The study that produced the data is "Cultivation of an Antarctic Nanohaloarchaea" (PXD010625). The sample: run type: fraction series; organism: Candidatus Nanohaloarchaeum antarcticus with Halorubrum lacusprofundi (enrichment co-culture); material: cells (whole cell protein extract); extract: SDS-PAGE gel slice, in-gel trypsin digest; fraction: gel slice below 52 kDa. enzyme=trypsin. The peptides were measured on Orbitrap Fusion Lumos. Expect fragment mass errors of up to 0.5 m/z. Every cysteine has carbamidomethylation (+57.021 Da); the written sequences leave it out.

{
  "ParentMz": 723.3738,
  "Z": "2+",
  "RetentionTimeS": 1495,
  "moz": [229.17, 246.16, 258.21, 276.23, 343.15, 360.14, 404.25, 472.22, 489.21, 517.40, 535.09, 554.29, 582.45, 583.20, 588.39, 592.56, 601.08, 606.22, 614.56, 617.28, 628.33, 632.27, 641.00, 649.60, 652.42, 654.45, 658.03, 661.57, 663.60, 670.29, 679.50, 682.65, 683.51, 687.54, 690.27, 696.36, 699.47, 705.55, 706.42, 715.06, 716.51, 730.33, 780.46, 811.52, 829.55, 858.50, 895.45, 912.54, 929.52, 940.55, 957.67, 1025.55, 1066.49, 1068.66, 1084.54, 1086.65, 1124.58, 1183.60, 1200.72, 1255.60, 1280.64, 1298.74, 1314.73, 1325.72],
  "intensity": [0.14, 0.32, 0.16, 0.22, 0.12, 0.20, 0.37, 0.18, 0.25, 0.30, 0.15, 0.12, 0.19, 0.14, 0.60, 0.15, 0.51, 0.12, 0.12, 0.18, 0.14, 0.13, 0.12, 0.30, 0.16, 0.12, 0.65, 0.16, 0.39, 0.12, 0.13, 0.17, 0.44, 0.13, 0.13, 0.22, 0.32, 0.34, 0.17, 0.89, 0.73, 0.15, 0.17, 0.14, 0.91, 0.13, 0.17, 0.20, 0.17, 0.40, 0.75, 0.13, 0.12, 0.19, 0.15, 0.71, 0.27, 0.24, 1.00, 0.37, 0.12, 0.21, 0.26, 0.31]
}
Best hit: MNNEQLQALKEK
Match probability: 99%
Modifications: none; Elemental formula: C60H104N18O21S; Precursor mass error: -0.9 ppm; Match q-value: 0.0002; Neutral mass: 1444.733 Da
Peak labels:
* 1200.72 = y10
* 829.55 = y7
* 957.67 = y8
* 716.51 = y6
* 1086.65 = y9
* 658.03 = y11^2
* 588.39 = y5
* 601.08 = y10^2
* 404.25 = y3
* 246.16 = b2
* 699.47 = y6-NH3
* 517.40 = y4
* 1314.73 = y11
* 489.21 = b4
* 276.23 = y2
* 360.14 = b3
* 1068.66 = y9-H2O
* 617.28 = b5
* 472.22 = b4-NH3
* 929.52 = b8
* 258.21 = y2-H2O
* 730.33 = b6
* 811.52 = y7-H2O
* 229.17 = b2-NH3
* 1025.55 = b9-NH3
* 858.50 = b7
* 343.15 = b3-NH3